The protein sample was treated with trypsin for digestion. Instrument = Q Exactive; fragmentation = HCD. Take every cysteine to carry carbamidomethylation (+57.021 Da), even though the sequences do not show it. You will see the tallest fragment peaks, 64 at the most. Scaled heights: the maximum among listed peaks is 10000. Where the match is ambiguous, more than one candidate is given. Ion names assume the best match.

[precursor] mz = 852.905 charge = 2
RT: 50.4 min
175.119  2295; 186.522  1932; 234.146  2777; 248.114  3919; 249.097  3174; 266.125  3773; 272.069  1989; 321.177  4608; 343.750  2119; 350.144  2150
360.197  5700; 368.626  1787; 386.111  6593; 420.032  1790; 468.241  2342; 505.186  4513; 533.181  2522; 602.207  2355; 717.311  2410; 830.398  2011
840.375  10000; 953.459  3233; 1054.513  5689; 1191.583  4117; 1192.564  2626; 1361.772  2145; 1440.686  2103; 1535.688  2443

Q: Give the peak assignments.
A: y1 +R = 175.119 | y3 +AN = 360.197 | y7 = 840.375 | y8 +L = 953.459 | y9 +T = 1054.513 | y10 +H = 1191.583 | b2 +QH = 266.125 | b2-H2O = 248.114 | b2-NH3 = 249.097 | b3-NH3 = 350.144

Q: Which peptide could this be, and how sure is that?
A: QHTFHTLPMHDANR (confidence 99%)